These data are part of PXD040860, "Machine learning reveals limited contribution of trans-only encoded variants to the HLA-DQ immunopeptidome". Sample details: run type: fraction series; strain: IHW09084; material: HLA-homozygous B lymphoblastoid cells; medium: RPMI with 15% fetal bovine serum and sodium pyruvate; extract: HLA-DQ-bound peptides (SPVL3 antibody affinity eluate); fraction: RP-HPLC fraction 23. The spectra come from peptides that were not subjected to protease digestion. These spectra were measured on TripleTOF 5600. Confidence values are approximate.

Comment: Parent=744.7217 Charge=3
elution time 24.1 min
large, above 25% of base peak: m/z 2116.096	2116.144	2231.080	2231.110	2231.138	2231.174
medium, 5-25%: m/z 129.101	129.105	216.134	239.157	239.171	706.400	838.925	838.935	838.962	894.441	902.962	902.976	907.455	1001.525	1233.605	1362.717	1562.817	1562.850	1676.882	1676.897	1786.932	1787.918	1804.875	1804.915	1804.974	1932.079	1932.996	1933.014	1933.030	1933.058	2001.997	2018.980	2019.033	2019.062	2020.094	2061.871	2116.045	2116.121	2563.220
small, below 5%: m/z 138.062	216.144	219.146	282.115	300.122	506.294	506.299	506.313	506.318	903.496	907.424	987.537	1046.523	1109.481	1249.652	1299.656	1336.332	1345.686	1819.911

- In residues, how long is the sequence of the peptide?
  It has 19 residues.

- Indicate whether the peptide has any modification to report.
  None.

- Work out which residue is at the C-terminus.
  Residue: leucine or isoleucine (L/I).

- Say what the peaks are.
  506.313 y4, 907.455 y8, 1249.652 y10, 1362.717 y11, 1562.850 y13, 1676.882 y14, 838.935 y14^2+, 1804.974 y15, 902.976 y15^2+, 1933.030 y16, 2020.094 y17, 300.122 b3, 1046.523 y9-NH3, 1345.686 y11-NH3, 1786.932 y15-H2O, 1787.918 y15-NH3, 1001.525 y17-H2O^2+

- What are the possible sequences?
  DPSKQNSLLWRANTDRAFL 0.99

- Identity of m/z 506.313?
  Ion: y4. m/z: 506.313. Corresponds to the last 4 residues (RAFL), charge 1+.

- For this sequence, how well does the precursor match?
  The computed m/z is 744.7222; the error is therefore -0.6 ppm.

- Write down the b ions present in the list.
  b3.